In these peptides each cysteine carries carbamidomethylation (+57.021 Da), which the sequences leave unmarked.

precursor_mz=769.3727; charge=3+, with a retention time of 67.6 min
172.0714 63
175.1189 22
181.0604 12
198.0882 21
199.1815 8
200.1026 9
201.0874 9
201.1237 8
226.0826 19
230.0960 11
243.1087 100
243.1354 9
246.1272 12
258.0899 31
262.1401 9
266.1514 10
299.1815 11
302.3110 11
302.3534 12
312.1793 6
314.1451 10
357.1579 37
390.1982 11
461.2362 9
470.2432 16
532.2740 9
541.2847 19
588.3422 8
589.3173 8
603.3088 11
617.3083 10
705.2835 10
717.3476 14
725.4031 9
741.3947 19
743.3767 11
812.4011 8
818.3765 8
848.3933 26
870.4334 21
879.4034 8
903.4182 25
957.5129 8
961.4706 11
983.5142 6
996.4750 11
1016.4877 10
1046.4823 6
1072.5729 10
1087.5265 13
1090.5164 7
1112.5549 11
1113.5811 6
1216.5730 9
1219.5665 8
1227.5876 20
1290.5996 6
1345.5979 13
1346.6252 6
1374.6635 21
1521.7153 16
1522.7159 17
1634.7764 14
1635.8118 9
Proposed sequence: (carb)-VRPFAECLAEEIMNAAAGADK
Assignment confidence: moderate, 75%
What each peak is:
172.0714 63 unassigned
175.1189 22 unassigned
181.0604 12 unassigned
198.0882 21 unassigned
199.1815 8 unassigned
200.1026 9 int AAG
201.0874 9 unassigned
201.1237 8 unassigned
226.0826 19 unassigned
230.0960 11 unassigned
243.1087 100 unassigned
243.1354 9 unassigned
246.1272 12 unassigned
258.0899 31 unassigned
262.1401 9 y2
266.1514 10 unassigned
299.1815 11 b2
302.3110 11 unassigned
302.3534 12 unassigned
312.1793 6 unassigned
314.1451 10 unassigned
357.1579 37 unassigned
390.1982 11 y4
461.2362 9 y5
470.2432 16 unassigned
532.2740 9 y6
541.2847 19 unassigned
588.3422 8 unassigned
589.3173 8 unassigned
603.3088 11 y7
617.3083 10 unassigned
705.2835 10 unassigned
717.3476 14 y8
725.4031 9 unassigned
741.3947 19 unassigned
743.3767 11 b6
812.4011 8 unassigned
818.3765 8 unassigned
848.3933 26 y9
870.4334 21 unassigned
879.4034 8 b15-NH3 2+
903.4182 25 b7
957.5129 8 unassigned
961.4706 11 y10
983.5142 6 unassigned
996.4750 11 unassigned
1016.4877 10 b8
1046.4823 6 unassigned
1072.5729 10 unassigned
1087.5265 13 b9
1090.5164 7 y11
1112.5549 11 unassigned
1113.5811 6 unassigned
1216.5730 9 b10
1219.5665 8 y12
1227.5876 20 unassigned
1290.5996 6 y13
1345.5979 13 b11
1346.6252 6 unassigned
1374.6635 21 unassigned
1521.7153 16 unassigned
1522.7159 17 unassigned
1634.7764 14 unassigned
1635.8118 9 unassigned

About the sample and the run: The sample derives from Giardia duodenalis assemblage B. Conditions of this sample: strain: WBC6; material: trophozoites; genotype: wild type (untransfected); medium: modified TYI-S-33. Peptides were generated by digestion with trypsin. Measured on Q Exactive HF (HCD).